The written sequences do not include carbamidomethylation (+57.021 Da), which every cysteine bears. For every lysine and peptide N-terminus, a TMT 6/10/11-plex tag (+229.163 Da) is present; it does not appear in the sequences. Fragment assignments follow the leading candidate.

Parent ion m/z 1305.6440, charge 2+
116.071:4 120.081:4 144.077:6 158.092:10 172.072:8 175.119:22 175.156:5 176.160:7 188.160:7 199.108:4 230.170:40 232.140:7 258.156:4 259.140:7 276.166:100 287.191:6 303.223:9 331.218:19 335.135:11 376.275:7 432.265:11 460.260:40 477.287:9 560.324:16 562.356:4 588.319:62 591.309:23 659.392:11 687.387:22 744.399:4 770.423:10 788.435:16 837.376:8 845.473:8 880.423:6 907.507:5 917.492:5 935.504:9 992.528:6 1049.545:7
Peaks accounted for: 175.119: y1 +R, 276.166: y2 +T, 591.309: y5 +LSD, 837.376: y7 +MD, 331.218: b1 +T, 460.260: b2 +E, 588.319: b3 +Q, 687.387: b4 +V, 788.435: b5 +T, 935.504: b6 +F, 992.528: b7 +G, 1049.545: b8 +G, 158.092: y1-NH3, 258.156: y2-H2O, 259.140: y2-NH3, 770.423: b5-H2O, 917.492: b6-H2O, 303.223: a1, 432.265: a2, 560.324: a3, 659.392: a4, 907.507: a6, 199.108: internal-PT, 120.081: immonium F, 230.170: cleaved tag
Candidate sequences: {"TEQVTFGGPTAQVVEMDLSDTR": "99%"}
Modified residues: only the fixed ones; Elemental formula: C108[13C]4H181N28[15N]O40S; Calculated mass: 2609.2846 Da; Precursor error: -4.3 ppm; Explained intensity: 83%; Cleavages seen: 12 of 21; Measured neutral mass: 2609.273 Da

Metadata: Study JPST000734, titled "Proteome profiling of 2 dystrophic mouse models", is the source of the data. Taxon: Mus musculus. The sample: strain: C57BL/6 background; material: tibialis anterior muscle; health: mixed: healthy and Duchenne muscular dystrophy models; time: 16 weeks of age; multiplexed genotypes: wild type, mdx, mdx52 (3 mice each); fraction: IEF fraction 08. Cleavage enzyme: trypsin. The measurements used Q Exactive as the mass spectrometer and HCD for fragmentation.